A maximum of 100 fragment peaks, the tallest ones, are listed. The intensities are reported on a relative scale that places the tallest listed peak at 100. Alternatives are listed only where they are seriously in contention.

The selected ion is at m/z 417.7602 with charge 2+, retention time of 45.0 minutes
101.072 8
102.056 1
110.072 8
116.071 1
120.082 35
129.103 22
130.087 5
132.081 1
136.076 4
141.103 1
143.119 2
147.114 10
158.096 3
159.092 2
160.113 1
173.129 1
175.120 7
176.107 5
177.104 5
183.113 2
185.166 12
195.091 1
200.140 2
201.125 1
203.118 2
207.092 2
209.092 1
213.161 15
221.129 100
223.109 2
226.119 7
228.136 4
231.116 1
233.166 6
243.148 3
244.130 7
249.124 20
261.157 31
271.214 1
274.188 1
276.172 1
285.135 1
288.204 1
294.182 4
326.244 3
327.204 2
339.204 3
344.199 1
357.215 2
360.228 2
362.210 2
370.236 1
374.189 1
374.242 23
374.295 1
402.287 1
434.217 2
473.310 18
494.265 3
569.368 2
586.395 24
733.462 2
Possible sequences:
1) TFIVLNK [very high, 99%]
Calculated mass: 833.5011 Da
Error: +5.7 ppm
Intensity explained: 78%
Backbone bonds with an ion: 6 of 6
Measured neutral mass: 833.506 Da
Matched peaks:
Imm-F	120.082
y1-H2O	129.103
y1-NH3	130.087
y1	147.114
IV-CO internal	185.166
LN-CO internal	200.140
IV internal	213.161
a2	221.129
LN internal	228.136
b2-H2O	231.116
y2-H2O	243.148
y2-NH3	244.130
b2	249.124
y2	261.157
IVL internal	326.244
VLN internal	327.204
b3-H2O	344.199
y3-NH3	357.215
FIV internal	360.228
b3	362.210
y3	374.242
y4	473.310
y5-NH3	569.368
y5	586.395
y6	733.462

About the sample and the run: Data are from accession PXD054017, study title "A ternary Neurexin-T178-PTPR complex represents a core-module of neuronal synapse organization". The study's record names Mus musculus and Rattus norvegicus. Digestion was done with trypsin. Fragmentation: HCD.